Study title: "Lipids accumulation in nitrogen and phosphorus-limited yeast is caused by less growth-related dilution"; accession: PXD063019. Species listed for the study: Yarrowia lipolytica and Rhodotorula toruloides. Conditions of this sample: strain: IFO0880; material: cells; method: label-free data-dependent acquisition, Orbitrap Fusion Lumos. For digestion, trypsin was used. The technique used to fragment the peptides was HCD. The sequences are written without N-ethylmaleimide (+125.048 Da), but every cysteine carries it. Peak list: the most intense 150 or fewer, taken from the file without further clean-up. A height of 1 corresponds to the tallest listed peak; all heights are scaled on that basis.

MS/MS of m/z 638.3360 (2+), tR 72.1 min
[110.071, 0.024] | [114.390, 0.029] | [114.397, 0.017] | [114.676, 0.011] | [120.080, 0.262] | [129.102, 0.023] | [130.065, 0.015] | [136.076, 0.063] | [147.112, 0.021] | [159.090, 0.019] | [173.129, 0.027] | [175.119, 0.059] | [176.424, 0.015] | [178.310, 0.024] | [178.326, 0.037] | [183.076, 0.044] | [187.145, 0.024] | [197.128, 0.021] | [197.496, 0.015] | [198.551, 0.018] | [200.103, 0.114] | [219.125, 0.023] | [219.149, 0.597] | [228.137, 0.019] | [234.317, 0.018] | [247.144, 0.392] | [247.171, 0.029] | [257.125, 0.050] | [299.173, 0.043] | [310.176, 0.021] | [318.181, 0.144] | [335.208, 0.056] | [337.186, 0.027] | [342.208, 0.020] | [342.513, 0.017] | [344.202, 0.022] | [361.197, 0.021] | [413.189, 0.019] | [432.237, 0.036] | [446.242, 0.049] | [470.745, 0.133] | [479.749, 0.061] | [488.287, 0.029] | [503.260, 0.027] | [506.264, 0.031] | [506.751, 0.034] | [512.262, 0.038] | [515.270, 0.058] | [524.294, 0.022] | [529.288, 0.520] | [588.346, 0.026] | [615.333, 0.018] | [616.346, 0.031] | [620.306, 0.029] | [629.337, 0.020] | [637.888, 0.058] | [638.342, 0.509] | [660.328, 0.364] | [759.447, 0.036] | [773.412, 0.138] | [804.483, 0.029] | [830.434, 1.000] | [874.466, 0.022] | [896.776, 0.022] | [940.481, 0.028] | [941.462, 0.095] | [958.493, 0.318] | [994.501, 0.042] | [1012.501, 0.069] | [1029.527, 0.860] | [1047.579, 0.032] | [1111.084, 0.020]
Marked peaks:
- y1, 175.119
- y2, 361.197
- y3, 432.237
- y4, 529.288
- y5, 660.328
- y6, 773.412
- y7, 830.434
- y8, 958.493
- y8++, 479.749
- y9, 1029.527
- y9++, 515.270
- b2, 247.144
- b3, 318.181
- b4, 446.242
- b5, 503.260
- b6, 616.346
- y4-NH3, 512.262
- y8-NH3, 941.462
- y9-NH3, 1012.501
- y9-NH3++, 506.751
- a2, 219.149
- a6, 588.346
- precursor-H2O++, 629.337
- internal AQ, 200.103
- internal AQG, 257.125
- internal VAQ, 299.173
- imm(F), 120.080
- imm(W), 159.090
Ranking:
  FVAQGLMPAWR, 99%
Elemental formula: C60H90N16O13S; Error: -1.5 ppm; Precursor neutral mass: 1274.657 Da; Order not fixed by the main ion series: F1-V2